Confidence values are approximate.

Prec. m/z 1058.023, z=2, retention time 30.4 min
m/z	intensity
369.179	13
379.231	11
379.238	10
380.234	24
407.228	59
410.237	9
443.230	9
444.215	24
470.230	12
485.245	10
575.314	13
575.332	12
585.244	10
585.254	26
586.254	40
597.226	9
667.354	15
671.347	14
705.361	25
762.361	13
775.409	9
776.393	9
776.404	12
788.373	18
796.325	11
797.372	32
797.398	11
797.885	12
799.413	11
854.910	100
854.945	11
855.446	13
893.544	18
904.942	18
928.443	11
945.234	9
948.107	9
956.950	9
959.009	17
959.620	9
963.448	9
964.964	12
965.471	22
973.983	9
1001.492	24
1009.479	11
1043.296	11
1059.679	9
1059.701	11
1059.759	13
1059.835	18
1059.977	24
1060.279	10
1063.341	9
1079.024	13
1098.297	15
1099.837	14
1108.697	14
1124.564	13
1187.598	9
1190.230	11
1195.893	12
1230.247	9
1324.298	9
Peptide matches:
#1 (pyro)-QPVVPAEATDPVEQRAQEAP [high, 90%]
Molecular formula: C91H143N25O33
Calculated monoisotopic mass: 2114.0280 Da
Precursor neutral mass: 2114.031 Da
Stretches of unproven order: Q1-V4, P5-A6, E7-A8, T9-D10, P11-V12, R15-A16, Q17-E18, A19-P20
Fragment assignments: 444.215 (y4), 671.347 (y6), 799.413 (y7), 928.443 (y8), 1124.564 (y10), 854.910 (y16++), 407.228 (b4), 575.314 (b6), 775.409 (b8), 1187.598 (b12), 964.964 (b18++), 762.361 (y14-NH3++), 797.372 (y15-H2O++), 797.885 (y15-NH3++), 379.231 (a4), 369.179 (PAEA internal), 485.245 (EQRA internal), 585.254 (PAEATD internal), 965.471 (b18++ 13C)

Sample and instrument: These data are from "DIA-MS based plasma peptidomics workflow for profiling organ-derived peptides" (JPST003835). The specimen is from Mus musculus. Sample details: material: cerebellum; extract: endogenous peptide extract. Note that the peptides were measured with no protease digestion. Instrument | timsTOF HT.